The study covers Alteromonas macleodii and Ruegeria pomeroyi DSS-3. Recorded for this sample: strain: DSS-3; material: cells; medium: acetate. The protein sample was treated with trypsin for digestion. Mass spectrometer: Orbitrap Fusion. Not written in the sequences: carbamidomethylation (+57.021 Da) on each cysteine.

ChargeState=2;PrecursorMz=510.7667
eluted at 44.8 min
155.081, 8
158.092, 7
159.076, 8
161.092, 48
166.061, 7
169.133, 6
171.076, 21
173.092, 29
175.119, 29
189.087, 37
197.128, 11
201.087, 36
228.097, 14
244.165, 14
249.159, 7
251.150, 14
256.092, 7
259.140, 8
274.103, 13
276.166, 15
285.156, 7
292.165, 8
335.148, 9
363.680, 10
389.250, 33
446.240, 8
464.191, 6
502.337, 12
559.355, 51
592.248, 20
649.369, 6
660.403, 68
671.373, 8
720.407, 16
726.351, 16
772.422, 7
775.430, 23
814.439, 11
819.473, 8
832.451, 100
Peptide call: STGDTGIITR (high)
Precursor error: -5.8 ppm
Protein match: DUF4139 domain-containing protein (SPO3713, Q5LM51)
Organism: Ruegeria pomeroyi
Order taken from the database: S1-T2
Marked peaks: 158.092 y1-NH3 | 159.076 internal TG | 161.092 a2 | 171.076 b2-H2O | 175.119 y1 | 189.087 b2 | 228.097 b3-H2O | 256.092 internal TGD-H2O | 259.140 y2-NH3 | 274.103 internal TGD | 276.166 y2 | 389.250 y3 | 502.337 y4 | 559.355 y5 | 660.403 y6 | 775.430 y7 | 814.439 y8-H2O | 832.451 y8